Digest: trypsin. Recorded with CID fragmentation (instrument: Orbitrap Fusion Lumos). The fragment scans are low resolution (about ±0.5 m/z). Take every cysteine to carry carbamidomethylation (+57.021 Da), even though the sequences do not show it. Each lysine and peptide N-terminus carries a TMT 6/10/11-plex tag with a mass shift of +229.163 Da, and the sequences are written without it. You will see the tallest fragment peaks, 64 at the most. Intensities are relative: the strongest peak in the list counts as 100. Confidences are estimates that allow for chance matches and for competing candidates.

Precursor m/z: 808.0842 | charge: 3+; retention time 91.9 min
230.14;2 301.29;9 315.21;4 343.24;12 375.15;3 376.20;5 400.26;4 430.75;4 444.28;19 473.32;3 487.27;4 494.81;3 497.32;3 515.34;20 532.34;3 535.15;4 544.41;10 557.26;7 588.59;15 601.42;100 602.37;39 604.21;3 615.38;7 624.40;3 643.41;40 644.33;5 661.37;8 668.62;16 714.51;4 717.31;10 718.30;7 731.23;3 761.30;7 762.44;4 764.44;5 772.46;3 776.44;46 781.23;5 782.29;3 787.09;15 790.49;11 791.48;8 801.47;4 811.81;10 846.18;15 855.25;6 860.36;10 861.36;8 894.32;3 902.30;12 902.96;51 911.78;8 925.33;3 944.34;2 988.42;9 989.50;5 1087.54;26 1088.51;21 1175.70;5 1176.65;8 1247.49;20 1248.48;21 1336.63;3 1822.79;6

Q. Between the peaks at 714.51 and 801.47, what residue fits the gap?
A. The interval measures 86.96 and matches serine (S), residue mass 87.03.

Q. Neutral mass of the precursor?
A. In daltons, 2421.231, from (m/z − 1.00728) × 3.

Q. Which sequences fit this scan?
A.
1. EADTDVQVCPNYSIPQK (prob. 99%)

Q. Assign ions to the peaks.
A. y3 (601.42), y3 13C (602.37), b8 (1087.54), b8 13C (1088.51), b9 (1247.49), y9++ (668.62), y8++ (588.59), b14-H2O++ (902.30), b12++ (811.81), b8++ (544.41), b6 (860.36), b7 (988.42), y3++ (301.29), b14++ (911.78), b9-H2O++ (615.38), b5 (761.30), y8 (1175.70), b7 13C (989.50), y1 (376.20), b8-H2O++ (535.15), y5 (801.47), y4 (714.51), b5 13C (762.44), y2-NH3 (487.27), b9++ (624.40)

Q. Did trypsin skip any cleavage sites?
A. Missed cleavages: none.

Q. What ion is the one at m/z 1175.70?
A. At m/z 1175.70 the ion is y8, which denotes the last 8 residues (PNYSIPQK), charge 1+.

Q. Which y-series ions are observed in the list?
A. y1, y3, y4, y5, y8 and y9.

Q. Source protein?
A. tRNA (guanine(27)-N(2))-dimethyltransferase (TRMT1L, Q7Z2T5), residues 231 to 247.